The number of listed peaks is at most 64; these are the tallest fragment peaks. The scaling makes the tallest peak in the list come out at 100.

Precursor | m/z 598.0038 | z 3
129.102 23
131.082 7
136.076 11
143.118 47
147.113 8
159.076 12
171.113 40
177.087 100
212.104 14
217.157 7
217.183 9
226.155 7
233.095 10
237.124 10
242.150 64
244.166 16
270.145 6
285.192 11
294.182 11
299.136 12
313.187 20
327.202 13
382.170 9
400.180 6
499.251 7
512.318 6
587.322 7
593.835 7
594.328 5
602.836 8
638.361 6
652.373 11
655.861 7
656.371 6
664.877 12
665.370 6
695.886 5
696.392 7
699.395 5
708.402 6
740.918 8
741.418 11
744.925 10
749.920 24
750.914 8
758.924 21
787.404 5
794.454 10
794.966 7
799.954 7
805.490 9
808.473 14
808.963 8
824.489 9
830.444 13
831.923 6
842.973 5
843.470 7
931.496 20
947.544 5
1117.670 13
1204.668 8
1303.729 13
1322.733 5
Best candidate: AVAAPTKGKPPVPNSTVSA
Match confidence: 99%
Modified residues: none
Molecular formula: C79H134N22O25
Calculated mass: 1790.9890 Da
Precursor error: +0.3 ppm
Matched intensity: 62%
Backbone bonds with an ion: 10 of 18
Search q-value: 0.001
Protein match: Treacle protein (Tcof1, O08784)
Protein positions: 708-726
Protein's organism: Mus musculus
Observed mass: 1790.990 Da
Specificity: one end was not made by the enzyme
Order not shown by the fragments: A1-V2, P5-G8, P10-V12, P13-N14, S18-A19
What each peak is:
- y2, 177.087
- b2, 171.113
- b3, 242.150
- b4, 313.187
- b8, 696.392
- b9, 824.489
- b12, 1117.670
- b14²⁺, 664.877
- b15²⁺, 708.402
- b16²⁺, 758.924
- b17²⁺, 808.473
- y2-H2O, 159.076
- b14-NH3²⁺, 656.371
- b15-H2O²⁺, 699.395
- b16-H2O²⁺, 749.920
- b17-NH3²⁺, 799.954
- b18-H2O²⁺, 842.973
- b18-NH3²⁺, 843.470
- a2, 143.118
- a4, 285.192
- internal PN, 212.104
- internal KP, 226.155
- internal APT, 270.145
- internal PPV, 294.182
- internal PNS, 299.136
- internal PTK, 327.202
- internal PNST, 400.180
- internal PNSTV, 499.251
- internal PTKGK, 512.318

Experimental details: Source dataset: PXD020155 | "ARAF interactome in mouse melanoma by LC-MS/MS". The sample was prepared from Mus musculus. Sample conditions: strain: NRAS-mutated mouse melanoma cells; material: cultured melanoma cells; medium: HAM F-12 with 10% fetal bovine serum; extract: anti-ARAF immunoprecipitation, on-bead tryptic digest. Proteins were proteolysed with trypsin. How were the spectra acquired? On Q Exactive HF-X, using HCD.